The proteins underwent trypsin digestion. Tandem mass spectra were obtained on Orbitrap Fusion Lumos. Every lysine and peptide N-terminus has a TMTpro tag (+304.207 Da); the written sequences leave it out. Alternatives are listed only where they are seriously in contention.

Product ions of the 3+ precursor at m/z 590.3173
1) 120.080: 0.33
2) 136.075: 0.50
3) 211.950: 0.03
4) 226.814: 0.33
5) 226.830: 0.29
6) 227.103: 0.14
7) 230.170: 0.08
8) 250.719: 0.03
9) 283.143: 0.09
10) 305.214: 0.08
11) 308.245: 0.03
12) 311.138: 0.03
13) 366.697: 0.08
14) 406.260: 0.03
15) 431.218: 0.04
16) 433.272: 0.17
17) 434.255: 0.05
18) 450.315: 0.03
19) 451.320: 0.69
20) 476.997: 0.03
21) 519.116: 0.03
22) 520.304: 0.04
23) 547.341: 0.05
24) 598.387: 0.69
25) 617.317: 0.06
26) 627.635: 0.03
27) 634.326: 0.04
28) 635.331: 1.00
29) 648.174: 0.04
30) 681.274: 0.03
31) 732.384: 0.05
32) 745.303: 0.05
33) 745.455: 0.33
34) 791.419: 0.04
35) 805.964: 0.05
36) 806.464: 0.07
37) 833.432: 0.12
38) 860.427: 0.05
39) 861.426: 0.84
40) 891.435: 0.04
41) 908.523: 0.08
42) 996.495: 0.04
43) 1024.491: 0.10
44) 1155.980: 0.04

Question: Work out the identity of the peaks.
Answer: 120.08 = immonium F; 136.08 = immonium Y; 227.10 = internal PE; 283.14 = internal YF-CO; 305.21 = tag ion; 311.14 = internal YF; 433.27 = b1; 451.32 = y1; 520.30 = b2; 598.39 = y2; 617.32 = b3-H2O; 635.33 = b3; 732.38 = b4; 745.46 = y3; 833.43 = a5; 861.43 = b5; 908.52 = y4; 996.50 = a6; 1024.49 = b6

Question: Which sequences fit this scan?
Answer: QSDPEYFFK
ID confidence: 99%
Lower-ranked matches: none found

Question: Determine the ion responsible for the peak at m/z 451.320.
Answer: m/z 451.320, ion y1, the last residue (K), charge 1+.

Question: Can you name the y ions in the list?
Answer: y1, y2, y3 and y4.

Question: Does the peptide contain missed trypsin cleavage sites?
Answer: No site was missed.

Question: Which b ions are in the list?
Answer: b1, b2, b3, b4, b5 and b6.